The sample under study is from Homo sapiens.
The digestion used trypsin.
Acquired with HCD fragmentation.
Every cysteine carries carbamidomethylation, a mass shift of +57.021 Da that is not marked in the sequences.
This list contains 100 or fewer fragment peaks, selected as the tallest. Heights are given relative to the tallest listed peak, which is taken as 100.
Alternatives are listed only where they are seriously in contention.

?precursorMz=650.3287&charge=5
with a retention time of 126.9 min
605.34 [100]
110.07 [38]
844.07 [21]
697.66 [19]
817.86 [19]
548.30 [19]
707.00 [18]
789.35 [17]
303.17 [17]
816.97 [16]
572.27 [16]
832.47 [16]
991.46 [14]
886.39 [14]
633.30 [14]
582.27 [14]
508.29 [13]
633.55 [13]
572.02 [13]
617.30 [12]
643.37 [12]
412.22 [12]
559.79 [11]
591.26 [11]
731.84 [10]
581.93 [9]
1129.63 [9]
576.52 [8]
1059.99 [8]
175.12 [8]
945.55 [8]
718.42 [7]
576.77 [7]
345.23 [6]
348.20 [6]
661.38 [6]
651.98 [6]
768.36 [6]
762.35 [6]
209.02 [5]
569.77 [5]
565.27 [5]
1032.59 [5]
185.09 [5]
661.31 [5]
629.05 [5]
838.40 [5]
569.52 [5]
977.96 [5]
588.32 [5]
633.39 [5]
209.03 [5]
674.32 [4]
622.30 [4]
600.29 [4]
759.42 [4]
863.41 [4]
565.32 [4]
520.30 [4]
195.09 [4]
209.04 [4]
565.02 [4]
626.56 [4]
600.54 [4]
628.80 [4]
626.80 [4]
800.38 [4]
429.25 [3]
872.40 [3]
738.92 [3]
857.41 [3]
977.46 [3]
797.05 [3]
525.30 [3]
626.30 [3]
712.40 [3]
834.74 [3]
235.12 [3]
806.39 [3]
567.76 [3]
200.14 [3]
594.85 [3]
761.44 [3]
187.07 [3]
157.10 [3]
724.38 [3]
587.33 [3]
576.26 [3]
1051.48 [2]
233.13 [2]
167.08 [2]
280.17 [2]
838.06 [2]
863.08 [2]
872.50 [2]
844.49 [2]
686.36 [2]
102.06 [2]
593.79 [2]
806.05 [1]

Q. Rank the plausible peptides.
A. {"RRFPFIGEDDNDDGHPLHPSLNIPYGIR": "99%"}

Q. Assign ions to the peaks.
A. 175.12 y1, 345.23 y3, 508.29 y4, 605.34 y5, 303.17 y5++, 832.47 y7, 945.55 y8, 1032.59 y9, 1129.63 y10, 565.32 y10++, 738.92 y13++, 559.79 b9++, 617.30 b10++, 674.32 b11++, 731.84 b12++, 789.35 b13++, 817.86 b14++, 886.39 b15++, 591.26 b15+++, 991.46 b17++, 661.31 b17+++, 1059.99 b18++, 707.00 b18+++, 768.36 b20+++, 806.05 b21+++, 844.07 b22+++, 588.32 y5-NH3, 1051.48 b18-NH3++, 157.10 internal-PS-CO, 167.08 internal-PS-H2O, 185.09 internal-PS, 187.07 internal-GE, 195.09 internal-GH, 235.12 internal-HP, 348.20 internal-HPL, 412.22 internal-PSLN, 525.30 internal-PSLNI, 548.30 internal-RFPF, 102.06 imm E, 110.07 imm H, 806.39 b21+++ isotope